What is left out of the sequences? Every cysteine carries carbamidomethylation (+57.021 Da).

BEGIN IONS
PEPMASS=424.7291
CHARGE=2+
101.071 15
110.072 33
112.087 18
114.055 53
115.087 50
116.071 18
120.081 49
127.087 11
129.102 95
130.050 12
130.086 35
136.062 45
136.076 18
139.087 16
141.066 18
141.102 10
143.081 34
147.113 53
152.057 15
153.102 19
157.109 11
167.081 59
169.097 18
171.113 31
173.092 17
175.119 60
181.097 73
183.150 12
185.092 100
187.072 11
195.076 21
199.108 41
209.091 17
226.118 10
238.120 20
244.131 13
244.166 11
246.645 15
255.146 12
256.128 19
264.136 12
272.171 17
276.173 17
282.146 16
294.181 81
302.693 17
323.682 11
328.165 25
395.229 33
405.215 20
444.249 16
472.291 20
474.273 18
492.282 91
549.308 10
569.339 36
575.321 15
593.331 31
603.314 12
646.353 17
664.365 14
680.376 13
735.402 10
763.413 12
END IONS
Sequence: (+42.01)-AAATPTFK - very high, 99%
Modifications: acetylation on the N-terminus; Calculated monoisotopic mass: 847.4440 Da; Explained intensity: 63%; Backbone bonds with an ion: 7 of 7; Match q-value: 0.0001; Measured neutral mass: 847.444 Da
Peak labels:
147.113  y1 +K
294.181  y2 +F
395.229  y3 +T
492.282  y4 +P
246.645  y4++
593.331  y5 +T
664.365  y6 +A
735.402  y7 +A
114.055  b1 +(+42.01)-A
185.092  b2 +A
256.128  b3 +A
129.102  y1-H2O
130.086  y1-NH3
276.173  y2-H2O
474.273  y4-H2O
575.321  y5-H2O
646.353  y6-H2O
323.682  y6-H2O++
167.081  b2-H2O
238.120  b3-H2O
115.087  int(AA-CO)
143.081  int(AA)
171.113  int(TP-CO)
173.092  int(AT)
181.097  int(TP-H2O)
199.108  int(TP)
226.118  int(AAT-H2O)
244.131  int(AAT)
120.081  imm(F)

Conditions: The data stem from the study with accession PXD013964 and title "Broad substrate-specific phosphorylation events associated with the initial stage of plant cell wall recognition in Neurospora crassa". This one is from Neurospora crassa. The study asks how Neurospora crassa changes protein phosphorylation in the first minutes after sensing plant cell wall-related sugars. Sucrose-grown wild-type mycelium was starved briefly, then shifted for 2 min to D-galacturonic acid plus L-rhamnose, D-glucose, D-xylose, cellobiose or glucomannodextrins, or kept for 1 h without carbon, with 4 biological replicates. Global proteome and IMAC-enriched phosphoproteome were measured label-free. Digestion protease: trypsin. Instrument for these spectra: Q Exactive.